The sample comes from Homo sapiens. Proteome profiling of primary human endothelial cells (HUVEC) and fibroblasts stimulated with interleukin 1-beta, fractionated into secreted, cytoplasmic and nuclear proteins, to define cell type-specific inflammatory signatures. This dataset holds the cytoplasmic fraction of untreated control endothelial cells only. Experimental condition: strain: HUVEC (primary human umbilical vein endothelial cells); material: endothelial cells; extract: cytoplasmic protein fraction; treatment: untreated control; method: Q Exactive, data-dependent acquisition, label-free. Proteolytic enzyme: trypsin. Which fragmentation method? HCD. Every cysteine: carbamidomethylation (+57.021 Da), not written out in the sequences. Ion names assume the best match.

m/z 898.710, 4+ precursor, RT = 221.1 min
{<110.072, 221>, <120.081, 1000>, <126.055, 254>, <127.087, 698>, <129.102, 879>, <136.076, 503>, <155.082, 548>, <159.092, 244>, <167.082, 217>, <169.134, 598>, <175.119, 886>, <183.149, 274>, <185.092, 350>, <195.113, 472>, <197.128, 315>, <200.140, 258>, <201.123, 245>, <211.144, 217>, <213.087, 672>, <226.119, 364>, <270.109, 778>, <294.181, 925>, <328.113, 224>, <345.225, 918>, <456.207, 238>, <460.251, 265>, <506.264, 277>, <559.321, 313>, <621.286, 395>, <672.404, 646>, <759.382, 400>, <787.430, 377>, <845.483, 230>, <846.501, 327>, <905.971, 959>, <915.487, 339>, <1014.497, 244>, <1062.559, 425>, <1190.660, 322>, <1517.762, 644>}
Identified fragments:
ion	m/z
y1+	175.119
y3+	345.225
y4+	460.251
y5+	559.321
y6+	672.404
y7+	787.430
y8+	915.487
y9+	1062.559
y10+	1190.660
y13+	1517.762
y13++	759.382
y16++	905.971
b2+	155.082
b3+	270.109
a2+	127.087
int. PS-H2O	167.082
int. PV-CO	169.134
int. IP-CO	183.149
int. PS	185.092
int. PP	195.113
int. PV	197.128
int. IP	211.144
int. PD	213.087
int. PPV	294.181
int. PDD	328.113
int. PDDK	456.207
int. PPVPD	506.264
int. PPVPDD	621.286
Imm-F	120.081
Best candidate: GPDPSSPAFRIEDANLIPPVPDDKFQDLVDAVR via the M+1 peak - high
Calculated monoisotopic mass: 3589.8053 Da
Share of listed intensity explained: 80%
Organism: Homo sapiens
Neutral mass: 3590.811 Da (M+1 peak)
Stretches of unproven order: G1-P2, P4-I17, P18-V20, P21-D23, A31-V32